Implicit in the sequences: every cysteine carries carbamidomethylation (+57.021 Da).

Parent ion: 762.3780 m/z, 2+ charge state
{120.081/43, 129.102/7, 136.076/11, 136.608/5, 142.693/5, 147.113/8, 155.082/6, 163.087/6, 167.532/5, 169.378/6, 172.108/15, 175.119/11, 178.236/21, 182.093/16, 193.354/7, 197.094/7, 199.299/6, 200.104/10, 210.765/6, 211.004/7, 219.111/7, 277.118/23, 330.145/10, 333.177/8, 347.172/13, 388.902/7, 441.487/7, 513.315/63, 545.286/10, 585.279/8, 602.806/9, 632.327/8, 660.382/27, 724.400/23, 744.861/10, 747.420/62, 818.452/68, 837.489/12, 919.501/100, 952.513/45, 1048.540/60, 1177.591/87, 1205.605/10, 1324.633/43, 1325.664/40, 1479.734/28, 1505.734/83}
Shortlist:
1) QAFEETASFPGIAR - 99%
Molecular formula: C68H102N18O22 | Theoretical neutral mass: 1522.7416 Da | Matched intensity: 58% | Cleavages seen: 9 of 13 | Protein: Uncharacterized protein LOC113499599 (LOC113499599, A0A7E5W5F9) | Taxon: Trichoplusia ni | Measured neutral mass: 1522.741 Da | Order not fixed by the main ion series: Q1-A2, P10-A13
Ions assigned:
{120.081/43 [F immonium], 129.102/7 [n/a], 136.076/11 [n/a], 136.608/5 [n/a], 142.693/5 [n/a], 147.113/8 [n/a], 155.082/6 [internal PG], 163.087/6 [n/a], 167.532/5 [n/a], 169.378/6 [n/a], 172.108/15 [a2], 175.119/11 [y1], 178.236/21 [n/a], 182.093/16 [b2-H2O], 193.354/7 [n/a], 197.094/7 [n/a], 199.299/6 [n/a], 200.104/10 [b2], 210.765/6 [n/a], 211.004/7 [n/a], 219.111/7 [internal AF], 277.118/23 [internal FE], 330.145/10 [b3-NH3], 333.177/8 [n/a], 347.172/13 [b3], 388.902/7 [n/a], 441.487/7 [n/a], 513.315/63 [y5], 545.286/10 [n/a], 585.279/8 [n/a], 602.806/9 [n/a], 632.327/8 [n/a], 660.382/27 [y6], 724.400/23 [n/a], 744.861/10 [n/a], 747.420/62 [y7], 818.452/68 [y8], 837.489/12 [n/a], 919.501/100 [y9], 952.513/45 [n/a], 1048.540/60 [y10], 1177.591/87 [y11], 1205.605/10 [n/a], 1324.633/43 [n/a], 1325.664/40 [n/a], 1479.734/28 [n/a], 1505.734/83 [n/a]}

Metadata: Organisms in this study: Spodoptera frugiperda and Trichoplusia ni. The sample: strain: High Five; material: cells; extract: tryptic peptides, high pH reversed-phase prefractionated; method: MaxQuant Andromeda peak list, HCD FTMS. Proteolytic enzyme: trypsin. Processing: isotope clusters collapsed and converted to charge 1; other peaks left as measured.